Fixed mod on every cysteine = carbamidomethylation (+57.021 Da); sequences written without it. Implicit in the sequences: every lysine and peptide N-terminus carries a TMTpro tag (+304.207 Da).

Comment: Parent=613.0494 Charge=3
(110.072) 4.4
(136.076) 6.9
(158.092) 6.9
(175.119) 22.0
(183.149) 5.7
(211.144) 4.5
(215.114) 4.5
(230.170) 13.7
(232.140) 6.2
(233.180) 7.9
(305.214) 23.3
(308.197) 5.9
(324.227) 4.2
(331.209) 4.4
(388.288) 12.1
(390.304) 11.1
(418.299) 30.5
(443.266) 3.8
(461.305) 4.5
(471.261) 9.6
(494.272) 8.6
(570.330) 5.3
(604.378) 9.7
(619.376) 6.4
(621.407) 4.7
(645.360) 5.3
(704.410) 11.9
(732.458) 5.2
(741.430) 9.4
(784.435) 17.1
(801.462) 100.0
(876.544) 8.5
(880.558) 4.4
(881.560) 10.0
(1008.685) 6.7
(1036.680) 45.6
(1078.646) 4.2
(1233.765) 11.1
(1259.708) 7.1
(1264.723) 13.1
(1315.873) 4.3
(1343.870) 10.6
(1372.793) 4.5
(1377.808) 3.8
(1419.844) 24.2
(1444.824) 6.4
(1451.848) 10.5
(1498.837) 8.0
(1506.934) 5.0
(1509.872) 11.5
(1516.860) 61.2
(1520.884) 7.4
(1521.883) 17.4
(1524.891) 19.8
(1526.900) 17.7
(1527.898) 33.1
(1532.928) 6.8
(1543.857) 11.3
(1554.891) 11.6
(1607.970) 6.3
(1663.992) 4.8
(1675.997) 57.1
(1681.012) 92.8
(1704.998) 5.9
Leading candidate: LWKPPIYVGR [99%]
Modified residues: only the fixed ones
Mass error: -0.4 ppm
Share of listed intensity explained: 42%
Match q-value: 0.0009
Protein match: Myomesin-1-like (LOC103061972, A0A9F2QWU4)
Specificity: one end was not made by the enzyme
Order taken from the database: P5-I6
Annotation:
m/z 801.462: y7
m/z 1036.680: b3
m/z 418.299: b1
m/z 1419.844: y9
m/z 305.214: cleaved tag
m/z 175.119: y1
m/z 784.435: y7-NH3
m/z 704.410: y6
m/z 390.304: a1
m/z 1233.765: y8
m/z 1343.870: b6
m/z 604.378: b2
m/z 471.261: int(PPIY)
m/z 494.272: y4
m/z 136.076: Imm-Y
m/z 158.092: y1-NH3
m/z 1008.685: a3
m/z 232.140: y2
m/z 308.197: int(PPI)
m/z 570.330: int(PPIYV)
m/z 1506.934: b7
m/z 215.114: y2-NH3
m/z 331.209: y3
m/z 1315.873: a6

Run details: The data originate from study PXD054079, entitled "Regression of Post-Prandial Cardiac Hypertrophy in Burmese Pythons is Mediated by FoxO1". The sample was sourced from Python bivittatus. The peptides come from proteins digested with trypsin. The instrument used was Q Exactive HF-X. Charge deconvolution was applied to those fragments whose charge was readable.